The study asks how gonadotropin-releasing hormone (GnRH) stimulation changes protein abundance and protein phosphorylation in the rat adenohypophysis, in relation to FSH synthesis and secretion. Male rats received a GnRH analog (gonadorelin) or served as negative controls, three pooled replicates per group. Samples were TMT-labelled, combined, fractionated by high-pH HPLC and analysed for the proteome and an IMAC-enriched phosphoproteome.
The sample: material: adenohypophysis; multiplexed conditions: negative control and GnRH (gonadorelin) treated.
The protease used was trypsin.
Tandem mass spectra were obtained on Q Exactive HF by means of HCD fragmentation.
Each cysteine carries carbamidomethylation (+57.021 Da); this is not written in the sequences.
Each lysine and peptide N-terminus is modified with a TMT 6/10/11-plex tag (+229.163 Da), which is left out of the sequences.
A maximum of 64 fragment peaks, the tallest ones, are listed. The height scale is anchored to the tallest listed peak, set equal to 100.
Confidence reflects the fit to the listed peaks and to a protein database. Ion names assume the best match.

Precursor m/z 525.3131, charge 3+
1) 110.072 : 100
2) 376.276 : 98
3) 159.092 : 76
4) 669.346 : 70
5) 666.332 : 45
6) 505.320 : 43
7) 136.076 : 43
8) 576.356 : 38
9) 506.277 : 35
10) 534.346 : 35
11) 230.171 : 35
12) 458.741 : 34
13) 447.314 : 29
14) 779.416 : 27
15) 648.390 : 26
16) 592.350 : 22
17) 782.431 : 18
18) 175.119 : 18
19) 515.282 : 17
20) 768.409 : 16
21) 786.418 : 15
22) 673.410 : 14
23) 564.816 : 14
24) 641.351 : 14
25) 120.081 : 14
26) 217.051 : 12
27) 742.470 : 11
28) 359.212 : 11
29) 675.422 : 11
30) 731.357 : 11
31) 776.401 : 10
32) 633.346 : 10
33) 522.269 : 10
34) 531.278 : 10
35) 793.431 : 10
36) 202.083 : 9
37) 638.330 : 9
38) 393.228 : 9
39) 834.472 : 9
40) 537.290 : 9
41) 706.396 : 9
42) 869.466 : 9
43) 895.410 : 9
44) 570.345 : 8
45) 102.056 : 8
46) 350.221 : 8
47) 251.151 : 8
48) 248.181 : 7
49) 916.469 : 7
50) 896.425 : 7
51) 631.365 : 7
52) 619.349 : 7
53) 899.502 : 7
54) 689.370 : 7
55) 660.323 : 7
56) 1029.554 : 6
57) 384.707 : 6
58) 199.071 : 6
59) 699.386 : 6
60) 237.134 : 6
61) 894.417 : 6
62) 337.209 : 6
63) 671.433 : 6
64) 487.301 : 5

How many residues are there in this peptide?
It has 11 residues.

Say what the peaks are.
376.276 y1, 505.320 y2, 576.356 y3, 675.422 y4, 359.212 y8^3, 570.345 b4, 699.386 b5, 786.418 b6, 899.502 b7, 768.409 b6-18, 102.056 imm. E, 230.171 intact tag

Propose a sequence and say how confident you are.
#1 APTAESLVAEK	high